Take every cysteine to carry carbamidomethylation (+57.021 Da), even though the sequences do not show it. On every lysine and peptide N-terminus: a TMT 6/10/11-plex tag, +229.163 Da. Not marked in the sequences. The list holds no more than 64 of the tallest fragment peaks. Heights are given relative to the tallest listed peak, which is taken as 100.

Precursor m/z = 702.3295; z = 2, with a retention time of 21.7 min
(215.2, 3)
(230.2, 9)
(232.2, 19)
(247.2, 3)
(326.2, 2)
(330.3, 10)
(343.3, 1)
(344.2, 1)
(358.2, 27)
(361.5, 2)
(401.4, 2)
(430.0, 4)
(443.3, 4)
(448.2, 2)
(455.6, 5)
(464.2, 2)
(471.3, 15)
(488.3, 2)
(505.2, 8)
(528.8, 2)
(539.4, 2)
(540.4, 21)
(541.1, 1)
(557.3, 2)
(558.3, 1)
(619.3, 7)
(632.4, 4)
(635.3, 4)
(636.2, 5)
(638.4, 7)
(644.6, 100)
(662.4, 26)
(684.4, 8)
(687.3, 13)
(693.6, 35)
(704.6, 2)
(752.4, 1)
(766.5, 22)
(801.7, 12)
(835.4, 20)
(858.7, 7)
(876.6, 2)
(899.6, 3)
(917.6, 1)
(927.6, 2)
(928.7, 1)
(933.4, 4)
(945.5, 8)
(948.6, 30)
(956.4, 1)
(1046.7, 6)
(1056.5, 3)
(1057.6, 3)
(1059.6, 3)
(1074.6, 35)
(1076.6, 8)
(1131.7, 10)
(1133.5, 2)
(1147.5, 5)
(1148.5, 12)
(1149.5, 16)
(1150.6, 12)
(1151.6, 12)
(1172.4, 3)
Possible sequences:
1. QIS[Phospho]FNGSEGR (99%)
Chemical formula: C53[13C]4H92N16[15N]O22P
Theoretical neutral mass: 1402.6445 Da
Precursor error: -0.0 ppm
Intensity explained: 46%
Organism: Homo sapiens
Order not shown by the fragments: S7-E8, G9-R10
Fragment ions: y2-17 (215.2), y2 (232.2), a1 (330.3), b1 (358.2), a2 (443.3), y4 (448.2), b2 (471.3), y5 (505.2), b3-98 (540.4), y6 (619.3), b3 (638.4), p-18^2 (693.6), y7 (766.5), y8-98 (835.4), y8 (933.4), b7-98 (945.5), y9-98 (948.6), b6 (956.4), b8-98 (1074.6), b8 (1172.4)

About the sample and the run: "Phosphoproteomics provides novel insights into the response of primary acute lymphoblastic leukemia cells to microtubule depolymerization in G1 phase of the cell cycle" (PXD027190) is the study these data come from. The sample was prepared from Homo sapiens. Sample conditions: strain: ALL-5 primary acute lymphoblastic leukemia cells; material: cells (G1 phase, elutriated); health: acute lymphoblastic leukemia; medium: Iscove's Modified Dulbecco's Medium with supplements; extract: phosphopeptide enriched (TiO2 and Fe-NTA). Digestion: trypsin. Which instrument? Orbitrap Fusion Lumos. The fragment scans are low resolution (about ±0.5 m/z).